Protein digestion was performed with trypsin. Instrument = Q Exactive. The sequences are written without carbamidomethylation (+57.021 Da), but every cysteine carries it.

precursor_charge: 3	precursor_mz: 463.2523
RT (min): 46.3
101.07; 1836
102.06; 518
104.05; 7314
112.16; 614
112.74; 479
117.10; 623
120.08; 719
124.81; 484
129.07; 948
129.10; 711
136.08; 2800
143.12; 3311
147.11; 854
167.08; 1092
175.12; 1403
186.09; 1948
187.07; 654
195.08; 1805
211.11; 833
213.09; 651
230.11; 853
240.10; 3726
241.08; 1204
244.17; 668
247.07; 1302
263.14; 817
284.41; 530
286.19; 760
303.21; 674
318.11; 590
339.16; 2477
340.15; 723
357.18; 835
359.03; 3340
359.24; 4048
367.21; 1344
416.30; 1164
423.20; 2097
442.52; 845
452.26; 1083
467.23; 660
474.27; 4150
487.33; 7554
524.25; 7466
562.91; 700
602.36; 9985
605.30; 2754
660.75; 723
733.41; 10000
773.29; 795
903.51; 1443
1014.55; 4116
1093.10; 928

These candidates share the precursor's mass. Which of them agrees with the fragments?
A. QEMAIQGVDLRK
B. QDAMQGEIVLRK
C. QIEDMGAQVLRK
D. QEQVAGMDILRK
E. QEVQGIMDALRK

(E)
b and y ions matched in the spectrum: 3 for A, 3 for B, 3 for C, 5 for D and 11 for E.

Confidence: very high, 99%
Peak annotations: y6 733.41; y5 602.36; y4 487.33; b5-H2O 524.25; immonium M 104.05; y9-NH3 1014.55; b2-H2O 240.10; b3-H2O 339.16; int QG 186.09; a1 101.07; y8 903.51; y6++ 367.21; int MD 247.07; b2-NH3 241.08; y3 416.30; y8++ 452.26; y1 147.11; a2 230.11; b3 357.18; y2-NH3 286.19; b3-NH3 340.15; y1-H2O 129.10; y2 303.21; y4++ 244.17; b4-H2O 467.23; int DA 187.07; immonium E 102.06